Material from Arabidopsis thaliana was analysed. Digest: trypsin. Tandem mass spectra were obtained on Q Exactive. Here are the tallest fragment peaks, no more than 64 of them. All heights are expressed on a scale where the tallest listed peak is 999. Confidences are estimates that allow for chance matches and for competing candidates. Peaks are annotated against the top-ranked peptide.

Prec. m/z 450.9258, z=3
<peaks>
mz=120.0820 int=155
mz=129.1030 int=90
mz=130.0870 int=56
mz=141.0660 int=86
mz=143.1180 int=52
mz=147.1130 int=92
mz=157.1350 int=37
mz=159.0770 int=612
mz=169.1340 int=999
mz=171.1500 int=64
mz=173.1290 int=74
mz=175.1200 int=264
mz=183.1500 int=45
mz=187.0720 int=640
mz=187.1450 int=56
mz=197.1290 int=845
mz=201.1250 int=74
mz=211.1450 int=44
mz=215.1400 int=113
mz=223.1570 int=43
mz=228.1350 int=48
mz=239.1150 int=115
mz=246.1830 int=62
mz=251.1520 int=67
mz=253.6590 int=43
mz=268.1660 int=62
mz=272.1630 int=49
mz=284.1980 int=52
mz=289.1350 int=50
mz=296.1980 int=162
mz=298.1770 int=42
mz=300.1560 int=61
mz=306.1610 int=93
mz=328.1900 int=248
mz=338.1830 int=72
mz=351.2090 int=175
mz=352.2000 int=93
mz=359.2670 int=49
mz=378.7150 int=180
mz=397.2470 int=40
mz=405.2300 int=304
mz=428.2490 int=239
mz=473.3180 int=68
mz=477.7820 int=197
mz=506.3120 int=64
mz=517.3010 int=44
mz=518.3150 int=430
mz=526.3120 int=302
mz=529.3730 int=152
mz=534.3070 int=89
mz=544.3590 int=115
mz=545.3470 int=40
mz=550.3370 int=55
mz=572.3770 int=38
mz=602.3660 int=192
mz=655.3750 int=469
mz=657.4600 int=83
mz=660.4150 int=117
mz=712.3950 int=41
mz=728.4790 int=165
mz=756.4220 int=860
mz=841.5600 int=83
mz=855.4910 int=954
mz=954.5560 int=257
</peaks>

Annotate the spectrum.
175.1200 is y1, 306.1610 is y2, 405.2300 is y3, 518.3150 is y4, 655.3750 is y5, 328.1900 is y5^2, 756.4220 is y6, 378.7150 is y6^2, 855.4910 is y7, 428.2490 is y7^2, 954.5560 is y8, 477.7820 is y8^2, 526.3120 is y9^2, 351.2090 is y9^3, 187.0720 is b2, 300.1560 is b3, 289.1350 is y2-17, 517.3010 is y9-18^2, 159.0770 is a2, 272.1630 is a3, 169.1340 is internal PV-28, 173.1290 is internal VT-28, 183.1500 is internal LP-28, 197.1290 is internal PV, 201.1250 is internal VT, 211.1450 is internal LP, 223.1570 is internal HI-28, 239.1150 is internal TH, 251.1520 is internal HI, 296.1980 is internal PVV, 338.1830 is internal VTH, 352.2000 is internal THI, 397.2470 is internal PVVT, 534.3070 is internal PVVTH

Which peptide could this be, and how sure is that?
DALPVVTHIVMR (99%)